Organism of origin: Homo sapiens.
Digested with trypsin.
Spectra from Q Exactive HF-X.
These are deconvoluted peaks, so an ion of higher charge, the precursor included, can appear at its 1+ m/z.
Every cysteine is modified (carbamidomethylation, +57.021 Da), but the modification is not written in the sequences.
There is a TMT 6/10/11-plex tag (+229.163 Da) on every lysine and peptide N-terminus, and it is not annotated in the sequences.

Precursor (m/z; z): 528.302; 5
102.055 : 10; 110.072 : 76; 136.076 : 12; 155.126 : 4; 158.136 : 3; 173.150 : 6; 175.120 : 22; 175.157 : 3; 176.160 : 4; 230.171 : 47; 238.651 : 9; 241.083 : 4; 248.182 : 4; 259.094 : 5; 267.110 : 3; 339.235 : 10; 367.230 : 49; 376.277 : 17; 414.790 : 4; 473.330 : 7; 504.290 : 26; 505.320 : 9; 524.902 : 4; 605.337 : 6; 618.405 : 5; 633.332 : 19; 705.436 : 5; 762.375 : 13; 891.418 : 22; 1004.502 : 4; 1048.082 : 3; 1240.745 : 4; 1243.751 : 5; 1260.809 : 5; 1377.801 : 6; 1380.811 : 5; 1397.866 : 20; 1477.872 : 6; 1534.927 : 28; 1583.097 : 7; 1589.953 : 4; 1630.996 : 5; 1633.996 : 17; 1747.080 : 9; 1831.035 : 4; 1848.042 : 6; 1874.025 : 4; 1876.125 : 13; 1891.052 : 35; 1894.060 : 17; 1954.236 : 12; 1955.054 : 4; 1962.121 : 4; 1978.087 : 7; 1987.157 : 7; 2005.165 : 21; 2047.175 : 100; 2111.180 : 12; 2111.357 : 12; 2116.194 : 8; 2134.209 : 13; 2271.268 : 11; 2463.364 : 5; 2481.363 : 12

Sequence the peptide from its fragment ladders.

The precursor ion at m/z 528.302 carries charge 5+, so its neutral mass is 2636.474 Da.

With water plus a proton (19.018) as the starting point, the y ladder from the C-terminus reads:
y1 175.120: +156.102 = R
y(n) 1260.809: +1085.689 = residues left unassigned
y(n) 1397.866: +137.057 = H
y(n) 1534.927: +137.061 = H
y(n) 1633.996: +99.069 = V
y(n) 1747.080: +113.084 = L/I
y(n) 1876.125: +129.045 = E
y(n) 2005.165: +129.040 = E
y(n) 2134.209: +129.044 = E
y(n) 2271.268: +137.059 = H
Remainder from the last y ion to MH+: 366.21 = H with the terminal +229.16

From the N-terminus, the b series, with one proton (1.007) as its origin:
b1 367.230: +366.223 = H with the terminal +229.16
b2 504.290: +137.060 = H
b3 633.332: +129.042 = E
b4 762.375: +129.043 = E
b5 891.418: +129.043 = E
b6 1004.502: +113.084 = L/I
b(n) 2463.364: +1458.862 = residues left unassigned
End of the b ladder to MH+ - H2O: 156.11 = R

These steps get as far as HHEEELVHH<1085.689>R, leaving the gaps open. Read L as L or I.

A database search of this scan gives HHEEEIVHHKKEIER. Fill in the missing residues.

1085.689 = K(tmt)K(tmt)EIE (calculated 1085.685)
Peptide mass: 2636.476 Da (calculated).

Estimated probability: 0.99
Matched peaks: 175.12 is y1 +R, 1260.81 is y6, 1397.87 is y7 +H, 1534.93 is y8 +H, 1634.00 is y9 +V, 1747.08 is y10 +I, 1876.13 is y11 +E, 2005.17 is y12 +E, 2134.21 is y13 +E, 2271.27 is y14 +H, 367.23 is b1 +H, 504.29 is b2 +H, 633.33 is b3 +E, 762.38 is b4 +E, 891.42 is b5 +E, 1004.50 is b6 +I, 2463.36 is b14, 1987.16 is y12-H2O, 2116.19 is y13-H2O, 339.24 is a1, 605.34 is a3, 524.90 is prec-NH3^5, 241.08 is int. EE-H2O, 259.09 is int. EE, 267.11 is int. HE, 102.06 is imm. E, 110.07 is imm. H, 230.17 is intact tag